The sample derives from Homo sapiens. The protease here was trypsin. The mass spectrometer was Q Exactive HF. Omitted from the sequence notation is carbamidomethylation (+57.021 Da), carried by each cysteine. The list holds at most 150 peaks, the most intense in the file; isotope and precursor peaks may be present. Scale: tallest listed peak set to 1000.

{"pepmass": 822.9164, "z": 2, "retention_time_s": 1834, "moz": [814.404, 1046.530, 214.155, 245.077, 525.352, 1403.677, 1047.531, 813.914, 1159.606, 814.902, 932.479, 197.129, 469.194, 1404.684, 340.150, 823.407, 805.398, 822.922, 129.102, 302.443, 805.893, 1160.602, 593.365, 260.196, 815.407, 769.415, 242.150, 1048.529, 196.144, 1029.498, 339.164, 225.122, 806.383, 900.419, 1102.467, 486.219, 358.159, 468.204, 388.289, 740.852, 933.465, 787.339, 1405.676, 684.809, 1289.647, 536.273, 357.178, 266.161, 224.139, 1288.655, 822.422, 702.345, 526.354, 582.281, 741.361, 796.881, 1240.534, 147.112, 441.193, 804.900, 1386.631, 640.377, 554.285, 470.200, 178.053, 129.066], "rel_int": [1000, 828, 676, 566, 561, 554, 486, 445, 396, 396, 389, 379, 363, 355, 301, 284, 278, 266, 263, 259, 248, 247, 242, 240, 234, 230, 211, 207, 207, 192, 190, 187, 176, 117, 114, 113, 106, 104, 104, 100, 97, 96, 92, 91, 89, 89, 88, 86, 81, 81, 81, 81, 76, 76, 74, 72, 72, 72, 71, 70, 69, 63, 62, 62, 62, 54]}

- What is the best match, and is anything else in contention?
  QLN[+0.9840]EINYEDHKLK - confident

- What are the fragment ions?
    129.102 y1-H2O
  147.112 y1
  214.155 a2
  224.139 b2-H2O
  225.122 b2-NH3
  242.150 b2
  245.077 int N[+0.9840]E
  260.196 y2
  266.161 int HK
  339.164 b3-H2O
  340.150 b3-NH3
  357.178 b3
  358.159 int LN[+0.9840]E
  388.289 y3
  468.204 b4-H2O
  469.194 b4-NH3
  470.200 b4-NH3 isotope
  486.219 b4
  525.352 y4
  526.354 y4 isotope
  582.281 b5-NH3
  640.377 y5
  684.809 b11-NH3++
  702.345 y11++
  740.852 b12-H2O++
  769.415 y6
  813.914 precursor-H2O++
  814.404 precursor-NH3++
  814.902 precursor-NH3++ isotope
  815.407 precursor-NH3++ 2nd isotope
  932.479 y7
  1029.498 y8-NH3
  1046.530 y8
  1047.531 y8 isotope
  1048.529 y8 2nd isotope
  1102.467 b9-H2O
  1159.606 y9
  1160.602 y9 isotope
  1288.655 y10
  1289.647 y10 isotope
  1386.631 y11-NH3
  1403.677 y11
  1404.684 y11 isotope
  1405.676 y11 2nd isotope

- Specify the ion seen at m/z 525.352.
  Identity of m/z 525.352: y4 - the last 4 residues (HKLK), charge 1+.